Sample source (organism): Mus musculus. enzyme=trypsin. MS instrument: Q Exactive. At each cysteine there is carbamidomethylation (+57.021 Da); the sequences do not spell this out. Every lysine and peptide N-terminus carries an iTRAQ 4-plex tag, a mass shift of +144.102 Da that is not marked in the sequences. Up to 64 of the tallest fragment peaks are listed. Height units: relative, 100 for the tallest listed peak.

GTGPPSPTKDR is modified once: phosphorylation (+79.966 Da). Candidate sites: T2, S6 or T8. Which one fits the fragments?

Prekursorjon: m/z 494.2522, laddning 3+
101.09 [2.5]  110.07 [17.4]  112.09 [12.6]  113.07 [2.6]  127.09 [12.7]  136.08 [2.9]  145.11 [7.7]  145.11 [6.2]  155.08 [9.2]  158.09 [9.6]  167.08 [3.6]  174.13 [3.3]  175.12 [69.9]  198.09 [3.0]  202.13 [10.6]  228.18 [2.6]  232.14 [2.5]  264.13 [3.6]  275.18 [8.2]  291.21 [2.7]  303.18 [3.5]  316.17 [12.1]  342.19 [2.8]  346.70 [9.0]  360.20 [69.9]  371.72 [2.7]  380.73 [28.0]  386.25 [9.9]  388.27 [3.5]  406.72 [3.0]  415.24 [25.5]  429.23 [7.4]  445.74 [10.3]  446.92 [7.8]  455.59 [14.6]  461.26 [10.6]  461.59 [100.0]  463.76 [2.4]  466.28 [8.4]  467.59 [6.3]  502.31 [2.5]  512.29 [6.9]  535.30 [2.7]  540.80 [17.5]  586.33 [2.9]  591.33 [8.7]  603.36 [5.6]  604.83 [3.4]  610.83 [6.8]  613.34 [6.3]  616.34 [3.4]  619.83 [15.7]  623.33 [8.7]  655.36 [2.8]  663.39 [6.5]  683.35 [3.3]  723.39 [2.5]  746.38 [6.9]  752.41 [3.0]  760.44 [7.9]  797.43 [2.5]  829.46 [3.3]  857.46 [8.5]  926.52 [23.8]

A fit to y5^2 at 380.73, y4 at 663.39 and y5 at 760.44 is obtained with S6 and not with T8. Placement on S6 fits b2 at 303.18 and b3 at 360.20; placement on T2 does not. The peptide is GTGPPS(ph)PTKDR; the site is S6.

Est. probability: 99%
Fragment assignments:
112.09 imm R-17
127.09 internal GP-28
145.11 cleaved tag
155.08 internal GP
158.09 y1-17
174.13 a1
175.12 y1
202.13 b1
275.18 a2
303.18 b2
342.19 b3-18
360.20 b3
371.72 y5-18^2
380.73 y5^2
415.24 y6-98^2
461.59 prec-98^3
463.76 y7-98^2
512.29 y8-98^2
540.80 y9-98^2
586.33 internal PTKD
591.33 y10-98^2
604.83 b10-98^2
623.33 b6-98
663.39 y4
760.44 y5
829.46 y6-98
926.52 y7-98